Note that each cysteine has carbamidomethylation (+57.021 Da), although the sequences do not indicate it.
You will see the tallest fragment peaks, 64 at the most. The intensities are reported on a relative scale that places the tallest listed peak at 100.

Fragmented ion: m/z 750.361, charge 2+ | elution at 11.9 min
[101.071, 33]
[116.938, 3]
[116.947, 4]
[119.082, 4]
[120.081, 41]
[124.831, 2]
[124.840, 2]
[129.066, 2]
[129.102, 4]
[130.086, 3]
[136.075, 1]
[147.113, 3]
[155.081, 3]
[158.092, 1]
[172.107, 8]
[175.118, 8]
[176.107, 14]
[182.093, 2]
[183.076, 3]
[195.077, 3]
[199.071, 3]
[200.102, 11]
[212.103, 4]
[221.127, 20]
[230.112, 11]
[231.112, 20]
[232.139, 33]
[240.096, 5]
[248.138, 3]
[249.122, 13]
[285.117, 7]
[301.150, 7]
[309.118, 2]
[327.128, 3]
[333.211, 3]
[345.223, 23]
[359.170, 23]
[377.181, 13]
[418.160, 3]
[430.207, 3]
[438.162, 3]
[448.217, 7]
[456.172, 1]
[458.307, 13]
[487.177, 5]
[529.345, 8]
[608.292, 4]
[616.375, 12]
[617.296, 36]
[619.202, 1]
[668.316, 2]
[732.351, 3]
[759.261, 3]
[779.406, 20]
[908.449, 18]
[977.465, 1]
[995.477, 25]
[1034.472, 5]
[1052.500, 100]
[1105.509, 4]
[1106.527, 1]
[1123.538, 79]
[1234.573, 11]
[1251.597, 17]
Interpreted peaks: y10 (1052.500) | y11 (1123.538) | immonium F (120.081) | y12-18^2+ (617.296) | immonium Q (101.071) | y2 (232.139) | y9 (995.477) | b3-18 (359.170) | y3 (345.223) | b2-18 (231.112) | y7 (779.406) | a2 (221.127) | y8 (908.449) | y12 (1251.597) | b3 (377.181) | b2 (249.122) | y4 (458.307) | y6 (616.375) | y12-17 (1234.573) | int. TQ (230.112) | int. QA (200.102) | int. QA-28 (172.107) | y1 (175.118) | y5 (529.345) | b4 (448.217) | int. TQA (301.150) | int. TQ-18 (212.103) | b4-18 (430.207) | int. AG (129.066) | y13-17^2+ (668.316) | y9-18 (977.465) | y1-17 (158.092)
Hits: {"FTQAGSEM(+31.99)SALLGR": "highly likely"}
Formula: C62H102N18O23S
Protein match: ATP synthase F(1) complex catalytic subunit beta, mitochondrial (atp5f1b, Q55CS9)
Residues: 361-374
Observed mass: 1498.707 Da
Stretches of unproven order: F1-T2

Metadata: The study's record names Dictyostelium discoideum and Salmonella enterica subsp. enterica serovar Typhimurium str. 14028S. Experimental condition: fraction: gel slice 4. The peptides result from digestion with trypsin. The measurements used Q Exactive as the mass spectrometer and HCD for fragmentation.